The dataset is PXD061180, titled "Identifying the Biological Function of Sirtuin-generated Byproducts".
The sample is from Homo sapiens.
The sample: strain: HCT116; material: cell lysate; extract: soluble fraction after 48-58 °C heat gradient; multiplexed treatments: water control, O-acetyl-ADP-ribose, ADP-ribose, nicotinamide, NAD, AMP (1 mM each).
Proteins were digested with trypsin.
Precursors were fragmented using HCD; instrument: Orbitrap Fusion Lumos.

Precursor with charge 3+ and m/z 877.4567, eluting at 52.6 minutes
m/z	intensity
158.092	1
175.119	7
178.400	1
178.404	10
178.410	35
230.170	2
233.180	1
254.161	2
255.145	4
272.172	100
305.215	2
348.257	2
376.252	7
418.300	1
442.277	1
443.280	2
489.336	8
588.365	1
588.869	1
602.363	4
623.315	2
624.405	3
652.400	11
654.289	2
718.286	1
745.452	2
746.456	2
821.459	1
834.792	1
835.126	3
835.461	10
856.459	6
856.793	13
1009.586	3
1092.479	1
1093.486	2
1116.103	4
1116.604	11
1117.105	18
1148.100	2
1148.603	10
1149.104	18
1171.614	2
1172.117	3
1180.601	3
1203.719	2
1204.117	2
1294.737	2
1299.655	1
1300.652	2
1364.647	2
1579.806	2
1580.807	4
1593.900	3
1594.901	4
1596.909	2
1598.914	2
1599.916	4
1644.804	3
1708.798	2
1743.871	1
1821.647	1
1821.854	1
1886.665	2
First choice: [+304.2071]-ALYPGALGRPPPM[+15.9949]PPM[+15.9949]NFDPR 0.90
Calculated mass: 2629.3470 Da; Precursor error: +0.5 ppm; Bond coverage: 7 of 20; From protein: Protein PRRC2A (PRRC2A, P48634); Organism: Homo sapiens
Fragment assignments: y_2+ (272.172), b_3+ (652.400), b_2+ (489.336), y_1+ (175.119), b_1+ (376.252), y_2-NH3+ (255.145), b_9++ (602.363), a_3+ (624.405), b_9+ (1203.719), y_2-H2O+ (254.161), whole tag (305.215), a_1+ (348.257), b_13++ (821.459), y_1-NH3+ (158.092), PPM[+15.9949]NFD internal (718.286)